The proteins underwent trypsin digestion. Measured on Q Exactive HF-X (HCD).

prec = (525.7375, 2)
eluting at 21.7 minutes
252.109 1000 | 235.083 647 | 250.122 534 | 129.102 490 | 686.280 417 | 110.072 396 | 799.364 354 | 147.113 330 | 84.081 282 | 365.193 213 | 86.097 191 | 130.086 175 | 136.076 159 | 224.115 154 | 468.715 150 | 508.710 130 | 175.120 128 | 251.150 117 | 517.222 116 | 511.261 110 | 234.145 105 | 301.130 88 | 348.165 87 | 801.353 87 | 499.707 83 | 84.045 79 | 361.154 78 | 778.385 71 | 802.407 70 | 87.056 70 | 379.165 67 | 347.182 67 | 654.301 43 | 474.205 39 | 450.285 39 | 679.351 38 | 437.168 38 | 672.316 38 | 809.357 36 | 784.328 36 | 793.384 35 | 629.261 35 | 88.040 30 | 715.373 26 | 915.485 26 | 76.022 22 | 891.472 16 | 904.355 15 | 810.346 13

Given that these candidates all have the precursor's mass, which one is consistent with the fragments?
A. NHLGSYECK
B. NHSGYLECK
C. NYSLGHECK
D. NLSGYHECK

Answer: A
Matched ions (b and y): 12 for A, 9 for B, 7 for C and 7 for D.

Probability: 99%
Peak labels: 252.109 = b2; 235.083 = b2-NH3; 250.122 = y2; 129.102 = y1-H2O; 686.280 = y6; 110.072 = Imm-H; 799.364 = y7; 147.113 = y1; 84.081 = Imm-K-NH3; 365.193 = b3; 86.097 = Imm-L/I; 130.086 = y1-NH3; 136.076 = Imm-Y; 224.115 = a2; 468.715 = y8++; 251.150 = int(HL); 517.222 = prec-NH3++; 348.165 = b3-NH3; 801.353 = b7; 84.045 = Imm-E-H2O; 361.154 = y3-H2O; 87.056 = a1; 379.165 = y3; 347.182 = b3-H2O; 654.301 = b6-H2O; 437.168 = int(GSYE); 672.316 = b6; 784.328 = b7-NH3; 629.261 = y5; 904.355 = b8